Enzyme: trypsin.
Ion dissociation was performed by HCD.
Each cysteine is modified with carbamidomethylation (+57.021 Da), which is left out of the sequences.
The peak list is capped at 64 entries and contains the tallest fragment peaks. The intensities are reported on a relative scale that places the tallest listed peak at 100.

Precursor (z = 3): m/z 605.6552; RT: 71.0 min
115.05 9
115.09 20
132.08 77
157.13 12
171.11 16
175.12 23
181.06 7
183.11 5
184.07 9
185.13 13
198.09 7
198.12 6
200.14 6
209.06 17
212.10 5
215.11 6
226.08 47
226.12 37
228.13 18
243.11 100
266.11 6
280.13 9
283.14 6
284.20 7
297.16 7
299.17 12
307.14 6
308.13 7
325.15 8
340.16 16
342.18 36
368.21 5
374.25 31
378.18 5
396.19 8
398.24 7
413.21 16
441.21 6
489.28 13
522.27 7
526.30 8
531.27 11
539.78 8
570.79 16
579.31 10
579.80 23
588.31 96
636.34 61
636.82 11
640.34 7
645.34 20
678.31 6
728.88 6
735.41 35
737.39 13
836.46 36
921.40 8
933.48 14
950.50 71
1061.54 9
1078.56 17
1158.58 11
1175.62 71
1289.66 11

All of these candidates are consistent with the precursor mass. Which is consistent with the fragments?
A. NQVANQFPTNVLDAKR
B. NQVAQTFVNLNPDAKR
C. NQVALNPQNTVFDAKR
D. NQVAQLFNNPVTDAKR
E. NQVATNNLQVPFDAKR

Option C, NQVALNPQNTVFDAKR.

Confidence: 99%
Labelled peaks:
| m/z | ion |
|---|---|
| 243.11 | b2 |
| 588.31 | y10++ |
| 950.50 | y8 |
| 1175.62 | y10 |
| 636.34 | y5 |
| 226.08 | b2-NH3 |
| 226.12 | PQ internal |
| 836.46 | y7 |
| 342.18 | b3 |
| 735.41 | y6 |
| 374.25 | y3 |
| 175.12 | y1 |
| 579.80 | y10-NH3++ |
| 645.34 | y11++ |
| 228.13 | QV internal |
| 1078.56 | y9 |
| 171.11 | VA internal |
| 413.21 | b4 |
| 340.16 | NPQ internal |
| 933.48 | y8-NH3 |
| 489.28 | y4 |
| 737.39 | b7 |
| 185.13 | AL internal |
| 157.13 | AL-CO internal |
| 299.17 | QVA internal |
| 1158.58 | y10-NH3 |
| 1289.66 | y11 |
| 636.82 | y11-NH3++ |
| 531.27 | y9-NH3++ |
| 579.31 | y10-H2O++ |
| 1061.54 | y9-NH3 |
| 526.30 | b5 |
| 325.15 | b3-NH3 |
| 396.19 | b4-NH3 |
| 539.78 | y9++ |
| 640.34 | b6 |
| 284.20 | VAL internal |
| 398.24 | VALN internal |
| 198.12 | PQ-CO internal |
| 728.88 | y13-NH3++ |
| 215.11 | a2 |
| 441.21 | PQNT internal |
| 200.14 | AK internal |
| 368.21 | y6++ |
| 212.10 | NP internal |